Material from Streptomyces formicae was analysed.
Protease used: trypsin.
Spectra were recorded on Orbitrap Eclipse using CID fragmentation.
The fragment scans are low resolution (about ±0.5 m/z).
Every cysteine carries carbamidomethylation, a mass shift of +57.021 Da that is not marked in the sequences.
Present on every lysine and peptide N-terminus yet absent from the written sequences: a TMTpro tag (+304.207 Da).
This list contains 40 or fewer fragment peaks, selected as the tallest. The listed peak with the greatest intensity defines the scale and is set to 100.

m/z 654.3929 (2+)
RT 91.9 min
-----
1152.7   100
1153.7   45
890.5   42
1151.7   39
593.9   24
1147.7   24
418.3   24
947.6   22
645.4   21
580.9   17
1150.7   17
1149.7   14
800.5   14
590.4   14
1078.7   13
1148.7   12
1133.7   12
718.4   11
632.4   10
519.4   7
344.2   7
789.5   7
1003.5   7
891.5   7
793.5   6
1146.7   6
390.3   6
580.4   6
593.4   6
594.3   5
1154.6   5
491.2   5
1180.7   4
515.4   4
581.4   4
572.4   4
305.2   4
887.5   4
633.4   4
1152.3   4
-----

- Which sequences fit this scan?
  #1 LTAPLFWR (confident)

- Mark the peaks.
  y_5 at 718.4; y_6 at 789.5; y_7 at 890.5; b_1 at 418.3; b_2 at 519.4; b_3 at 590.4; b_5 at 800.5; b_6 at 947.6; b_7 at 1133.7; y_2-17 at 344.2; y_3-17 at 491.2; b_3-18 at 572.4; a_1 at 390.3; p-18^2 at 645.4; y_7 isotope at 891.5

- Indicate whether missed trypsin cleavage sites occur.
  None were missed.

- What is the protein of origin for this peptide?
  Hercynine oxygenase (egtB, A0A291QM18), residues 252 to 259.

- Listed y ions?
  y5, y6 and y7.